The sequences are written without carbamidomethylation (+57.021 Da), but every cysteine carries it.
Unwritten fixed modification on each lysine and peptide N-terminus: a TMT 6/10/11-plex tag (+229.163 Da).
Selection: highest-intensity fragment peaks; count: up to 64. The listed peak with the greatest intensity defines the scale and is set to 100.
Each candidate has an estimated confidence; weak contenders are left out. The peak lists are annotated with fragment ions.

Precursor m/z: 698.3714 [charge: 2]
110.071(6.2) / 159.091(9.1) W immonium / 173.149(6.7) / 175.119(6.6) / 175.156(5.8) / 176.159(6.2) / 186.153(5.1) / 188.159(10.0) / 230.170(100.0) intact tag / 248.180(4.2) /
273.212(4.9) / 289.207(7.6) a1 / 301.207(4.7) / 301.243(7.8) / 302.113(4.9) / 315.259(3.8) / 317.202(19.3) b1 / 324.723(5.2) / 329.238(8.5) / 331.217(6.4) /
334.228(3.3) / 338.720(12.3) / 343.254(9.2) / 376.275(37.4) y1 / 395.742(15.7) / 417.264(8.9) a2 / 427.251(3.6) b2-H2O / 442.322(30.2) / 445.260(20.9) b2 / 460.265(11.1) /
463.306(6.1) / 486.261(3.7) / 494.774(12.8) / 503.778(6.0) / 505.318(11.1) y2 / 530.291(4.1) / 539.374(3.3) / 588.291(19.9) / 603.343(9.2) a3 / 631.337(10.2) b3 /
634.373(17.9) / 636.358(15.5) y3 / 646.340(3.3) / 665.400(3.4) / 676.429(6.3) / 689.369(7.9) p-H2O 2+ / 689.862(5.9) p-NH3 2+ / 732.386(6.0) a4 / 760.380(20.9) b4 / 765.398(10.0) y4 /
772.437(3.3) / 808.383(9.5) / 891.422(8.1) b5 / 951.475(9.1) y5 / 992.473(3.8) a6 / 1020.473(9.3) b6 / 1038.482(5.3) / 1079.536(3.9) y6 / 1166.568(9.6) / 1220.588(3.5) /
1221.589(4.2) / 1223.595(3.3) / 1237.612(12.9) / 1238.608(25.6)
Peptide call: SQWEMEK
Certainty: secure
Close rivals: none
Modified residues: only the fixed ones; Molecular formula: C56[13C]8H100N12[15N]2O18S; Mass error: +0.9 ppm; Matched intensity: 50%; Bond coverage: 6 of 6; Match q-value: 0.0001; Precursor neutral mass: 1394.728 Da; Order taken from the database: none

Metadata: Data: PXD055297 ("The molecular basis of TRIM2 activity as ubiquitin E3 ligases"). Organisms in this study: Homo sapiens and Mus musculus. The sample: method: TMT isobaric labelling, high pH reversed-phase fractionation, nanoLC-MS/MS DDA; fraction: fraction 11. The proteins underwent trypsin digestion. Ion dissociation was performed by HCD.